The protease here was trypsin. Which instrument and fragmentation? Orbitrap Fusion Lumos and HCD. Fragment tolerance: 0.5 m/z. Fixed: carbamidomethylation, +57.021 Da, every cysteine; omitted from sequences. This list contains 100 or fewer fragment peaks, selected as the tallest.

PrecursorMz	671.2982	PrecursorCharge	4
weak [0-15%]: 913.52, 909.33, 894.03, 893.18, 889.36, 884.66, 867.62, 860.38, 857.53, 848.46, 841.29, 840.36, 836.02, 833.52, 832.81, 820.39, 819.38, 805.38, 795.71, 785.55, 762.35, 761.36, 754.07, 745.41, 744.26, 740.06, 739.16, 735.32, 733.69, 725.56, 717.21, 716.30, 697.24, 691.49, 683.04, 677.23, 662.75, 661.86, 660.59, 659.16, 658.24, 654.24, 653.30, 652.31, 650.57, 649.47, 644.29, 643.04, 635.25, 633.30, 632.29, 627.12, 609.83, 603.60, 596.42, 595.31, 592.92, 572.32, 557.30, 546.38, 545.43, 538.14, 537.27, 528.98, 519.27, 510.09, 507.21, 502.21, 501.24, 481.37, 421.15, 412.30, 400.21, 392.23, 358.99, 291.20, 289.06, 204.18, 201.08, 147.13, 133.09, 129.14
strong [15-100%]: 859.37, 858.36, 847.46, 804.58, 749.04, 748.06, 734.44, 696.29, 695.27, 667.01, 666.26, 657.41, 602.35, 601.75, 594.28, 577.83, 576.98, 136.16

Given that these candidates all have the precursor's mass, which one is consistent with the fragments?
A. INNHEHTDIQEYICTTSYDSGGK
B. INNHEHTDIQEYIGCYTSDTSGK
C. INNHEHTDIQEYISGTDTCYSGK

Choose B, INNHEHTDIQEYIGCYTSDTSGK.

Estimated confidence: high
Interpreted peaks: 136.16 = immonium Y; 147.13 = y1+; 204.18 = y2+; 291.20 = y3+; 392.23 = y4+; 481.37 = b8++; 507.21 = y5+; 594.28 = y6+; 595.31 = y6+ iso1; 601.75 = b10++; 666.26 = b11++; 667.01 = precursor-H2O++++; 695.27 = y7+; 696.29 = y7+ iso1; 748.06 = b12++; 804.58 = b13++; 832.81 = b14++; 858.36 = y8+; 859.37 = y8+ iso1